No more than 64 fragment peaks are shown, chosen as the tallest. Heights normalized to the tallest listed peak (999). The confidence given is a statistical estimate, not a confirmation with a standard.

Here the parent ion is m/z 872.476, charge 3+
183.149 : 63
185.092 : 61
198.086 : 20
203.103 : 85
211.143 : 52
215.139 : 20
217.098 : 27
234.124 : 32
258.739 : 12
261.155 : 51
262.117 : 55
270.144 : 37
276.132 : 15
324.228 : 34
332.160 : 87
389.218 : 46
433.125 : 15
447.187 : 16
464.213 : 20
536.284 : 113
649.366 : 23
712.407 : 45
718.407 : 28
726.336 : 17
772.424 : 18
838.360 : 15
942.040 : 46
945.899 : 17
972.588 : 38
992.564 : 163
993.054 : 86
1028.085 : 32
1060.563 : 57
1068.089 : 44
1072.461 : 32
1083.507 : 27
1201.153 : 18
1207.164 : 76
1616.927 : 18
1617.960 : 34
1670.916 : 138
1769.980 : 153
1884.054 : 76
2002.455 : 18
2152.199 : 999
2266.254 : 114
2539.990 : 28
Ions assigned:
  261.155 y3 +GGK
  389.218 y4 +Q
  536.284 y5 +F
  649.366 y6 +I
  972.588 y9 +PIL
  1670.916 y14
  1769.980 y15 +V
  942.040 y16++ +L
  992.564 y17++ +T
  1028.085 y18++ +A
  2152.199 y19 +P
  2266.254 y20 +N
  1207.164 y21++ +F
  203.103 b2 +TT
  464.213 b4 +FN
  1068.089 y19-NH3++
  185.092 b2-H2O
  332.160 b3-H2O
  447.187 b4-NH3
  183.149 PI-CO internal
  211.143 PI internal
  215.139 TL internal
  234.124 FN-CO internal
  262.117 FN internal
  270.144 PAT internal
  276.132 FQ internal
  324.228 PIL internal
ID: TTFNPATLVQNWNRPILIFQGGK
Match confidence: confident
Other candidates: none
Modified residues: none
Chemical formula: C121H187N33O32
Calculated monoisotopic mass: 2614.4020 Da
Backbone bonds with an ion: 13 of 22
Cleavage: one end was not made by the enzyme
Stretches of unproven order: Q10-R14, P15-L17, G21-K23

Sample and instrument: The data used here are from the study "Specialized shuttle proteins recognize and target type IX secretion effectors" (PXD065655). This one is from Flavobacterium johnsoniae. Protease: trypsin. Analysis was carried out on Q Exactive Plus. The peak lists were processed by MaxQuant, which moves fragments of known charge to their 1+ m/z.